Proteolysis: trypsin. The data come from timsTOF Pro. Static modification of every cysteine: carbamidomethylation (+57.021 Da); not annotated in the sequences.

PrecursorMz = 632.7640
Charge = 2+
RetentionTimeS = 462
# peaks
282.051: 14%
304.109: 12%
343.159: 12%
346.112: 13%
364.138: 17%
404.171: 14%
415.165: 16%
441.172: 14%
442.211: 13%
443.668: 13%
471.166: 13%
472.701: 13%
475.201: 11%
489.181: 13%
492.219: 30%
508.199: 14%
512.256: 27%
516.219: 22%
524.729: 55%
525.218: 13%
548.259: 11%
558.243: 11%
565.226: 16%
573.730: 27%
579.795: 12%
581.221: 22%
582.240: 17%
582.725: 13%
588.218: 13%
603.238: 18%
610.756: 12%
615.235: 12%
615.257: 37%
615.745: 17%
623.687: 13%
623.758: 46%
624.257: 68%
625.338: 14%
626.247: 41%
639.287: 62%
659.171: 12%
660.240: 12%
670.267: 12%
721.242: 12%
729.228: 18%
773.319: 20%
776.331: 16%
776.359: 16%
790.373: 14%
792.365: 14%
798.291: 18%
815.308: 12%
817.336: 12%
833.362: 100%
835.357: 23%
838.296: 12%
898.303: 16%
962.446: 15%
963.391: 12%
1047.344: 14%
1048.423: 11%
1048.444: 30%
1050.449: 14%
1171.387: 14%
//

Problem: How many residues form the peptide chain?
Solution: It has 11 residues.

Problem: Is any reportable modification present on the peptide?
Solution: No.

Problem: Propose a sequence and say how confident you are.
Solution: TDSQGHFCGQK
Confidence: very high

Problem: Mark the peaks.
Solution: y(7)+ 833.36 | parent-NH3++ 624.26 | y(5)+ 639.29 | y(9)++ 524.73 | parent-H2O++ 623.76 | b(6)+ 626.25 | y(4)+ 492.22 | y(9)+ 1048.44 | y(10)-NH3++ 573.73 | y(9)-NH3++ 516.22 | b(7)+ 773.32 | y(10)++ 582.24 | y(6)+ 776.36 | internal CGQ 346.11 | b(5)+ 489.18 | y(8)-NH3++ 472.70 | b(3)+ 304.11 | y(4)-NH3+ 475.20

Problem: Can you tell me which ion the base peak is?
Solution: The peak at m/z 833.362 comes from y(7)+, that is, the last 7 residues (GHFCGQK), charge 1+.

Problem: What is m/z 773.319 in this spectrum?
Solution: At m/z 773.319: b(7)+, corresponding to the first 7 residues (TDSQGHF), charge 1+.

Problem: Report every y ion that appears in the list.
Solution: y4, y5, y6, y7, y9 and y10.

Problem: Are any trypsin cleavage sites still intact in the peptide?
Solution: Zero.